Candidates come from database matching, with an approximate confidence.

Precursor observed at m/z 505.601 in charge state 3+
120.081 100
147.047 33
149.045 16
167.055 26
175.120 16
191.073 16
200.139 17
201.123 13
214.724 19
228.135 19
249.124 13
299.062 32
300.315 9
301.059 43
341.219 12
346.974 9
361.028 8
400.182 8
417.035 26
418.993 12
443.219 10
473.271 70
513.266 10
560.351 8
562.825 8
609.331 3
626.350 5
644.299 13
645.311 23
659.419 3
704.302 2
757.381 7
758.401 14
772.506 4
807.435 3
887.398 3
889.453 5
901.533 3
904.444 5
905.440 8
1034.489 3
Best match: GDINLLMLGDPGTAK
P(correct): 90%
Elemental formula: C65H111N17O22S
Calculated monoisotopic mass: 1513.7810 Da
Intensity explained: 25%
From protein: DNA replication licensing factor MCM5 (Mcm5, P49718)
Residues: 373-387
Taxon: Mus musculus
Precursor neutral mass: 1513.781 Da
Interpreted peaks: 200.139 (y2-H2O) | 201.123 (y2-NH3) | 228.135 (y5-H2O^2) | 341.219 (internal INL) | 400.182 (b4) | 473.271 (y5) | 513.266 (b5) | 626.350 (b6) | 758.401 (y8)

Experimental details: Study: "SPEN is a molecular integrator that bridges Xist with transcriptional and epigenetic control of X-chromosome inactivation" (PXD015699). The origin of the sample is Mus musculus. Sample details: material: nuclear extract; extract: GFP-trap immunoprecipitate. Proteins were digested with trypsin. MS2 spectra: HCD, acquired on Q Exactive HF-X.